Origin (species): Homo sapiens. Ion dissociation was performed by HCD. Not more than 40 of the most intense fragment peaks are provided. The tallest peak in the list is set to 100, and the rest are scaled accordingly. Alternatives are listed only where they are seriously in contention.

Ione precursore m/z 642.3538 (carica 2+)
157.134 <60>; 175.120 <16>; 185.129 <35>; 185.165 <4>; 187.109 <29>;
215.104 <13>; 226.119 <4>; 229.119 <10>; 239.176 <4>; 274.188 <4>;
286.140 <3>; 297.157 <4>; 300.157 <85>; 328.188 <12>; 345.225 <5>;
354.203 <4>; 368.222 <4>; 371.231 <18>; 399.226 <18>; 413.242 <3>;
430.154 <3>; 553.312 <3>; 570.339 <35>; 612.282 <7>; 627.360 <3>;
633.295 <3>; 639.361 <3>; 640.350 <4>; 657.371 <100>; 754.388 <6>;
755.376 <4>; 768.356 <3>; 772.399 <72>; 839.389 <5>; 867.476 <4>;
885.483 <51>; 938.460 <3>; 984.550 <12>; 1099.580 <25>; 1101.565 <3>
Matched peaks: 175.120 (y1), 274.188 (y2), 345.225 (y3), 570.339 (y5), 657.371 (y6), 772.399 (y7), 885.483 (y8), 984.550 (y9), 1099.580 (y10), 185.129 (b2), 300.157 (b3), 399.226 (b4), 553.312 (y5-NH3), 639.361 (y6-H2O), 640.350 (y6-NH3), 754.388 (y7-H2O), 755.376 (y7-NH3), 867.476 (y8-H2O), 157.134 (a2), 371.231 (a4), 187.109 (internal-DV-CO), 215.104 (internal-DV), 226.119 (internal-PQ), 229.119 (internal-ID), 297.157 (internal-PQA), 328.188 (internal-IDV)
Best candidate: AIDVLDSPQAVR
Confidence in the match: near certain
Other candidates: none close
PTMs: none; Chemical formula: C55H94N16O19; Calculated mass: 1282.6881 Da; Precursor error: +3.8 ppm; Bond coverage: 9 of 11; Organism: Homo sapiens